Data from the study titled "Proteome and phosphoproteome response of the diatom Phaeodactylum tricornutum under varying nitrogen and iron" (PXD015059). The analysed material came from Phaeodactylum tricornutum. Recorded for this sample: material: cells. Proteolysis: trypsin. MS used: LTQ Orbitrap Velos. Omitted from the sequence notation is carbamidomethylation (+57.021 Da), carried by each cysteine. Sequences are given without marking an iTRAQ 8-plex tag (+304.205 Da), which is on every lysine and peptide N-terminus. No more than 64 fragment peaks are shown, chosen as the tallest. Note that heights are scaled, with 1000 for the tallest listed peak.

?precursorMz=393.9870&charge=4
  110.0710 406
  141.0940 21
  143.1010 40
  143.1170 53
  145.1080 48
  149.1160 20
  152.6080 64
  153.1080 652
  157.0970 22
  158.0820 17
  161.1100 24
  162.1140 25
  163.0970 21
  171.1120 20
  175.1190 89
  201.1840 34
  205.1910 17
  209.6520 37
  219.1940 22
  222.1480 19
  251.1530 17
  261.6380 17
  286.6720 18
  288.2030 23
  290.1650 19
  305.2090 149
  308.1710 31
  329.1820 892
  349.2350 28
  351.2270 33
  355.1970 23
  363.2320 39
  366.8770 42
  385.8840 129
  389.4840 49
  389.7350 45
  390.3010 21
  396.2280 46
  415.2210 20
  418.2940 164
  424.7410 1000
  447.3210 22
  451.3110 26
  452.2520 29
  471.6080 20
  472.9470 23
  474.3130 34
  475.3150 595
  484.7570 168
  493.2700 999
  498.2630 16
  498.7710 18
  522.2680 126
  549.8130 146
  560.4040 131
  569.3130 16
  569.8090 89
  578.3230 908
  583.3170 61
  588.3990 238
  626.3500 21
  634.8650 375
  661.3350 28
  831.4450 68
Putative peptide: LGLHGLRPSYR (very high)
PTMs: only the fixed ones
Molecular formula: C64[13C]7H117N22[15N]O17
Calculated monoisotopic mass: 1571.9203 Da
Matched intensity: 77%
Cleavages seen: 7 of 10
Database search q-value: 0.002
Protein: ADP-ribosylation factor (Arf1, B7FR50)
Location: 143-153
Taxon: Phaeodactylum tricornutum
Peak identities: 110.0710 immonium H, 143.1170 GL-CO internal, 171.1120 GL internal, 175.1190 y1, 261.6380 y4++, 308.1710 GLH internal, 329.1820 y8+++, 351.2270 b7+++, 363.2320 b4++, 366.8770 y9+++, 385.8840 y10+++, 389.4840 precursor-H2O++++, 389.7350 precursor-NH3++++, 390.3010 a1, 396.2280 y6++, 418.2940 b1, 424.7410 y7++, 447.3210 a2, 475.3150 b2, 484.7570 y8-NH3++, 493.2700 y8++, 522.2680 y4, 549.8130 y9++, 560.4040 a3, 569.3130 y10-H2O++, 569.8090 y10-NH3++, 578.3230 y10++, 588.3990 b3, 661.3350 y5-NH3, 831.4450 y7-NH3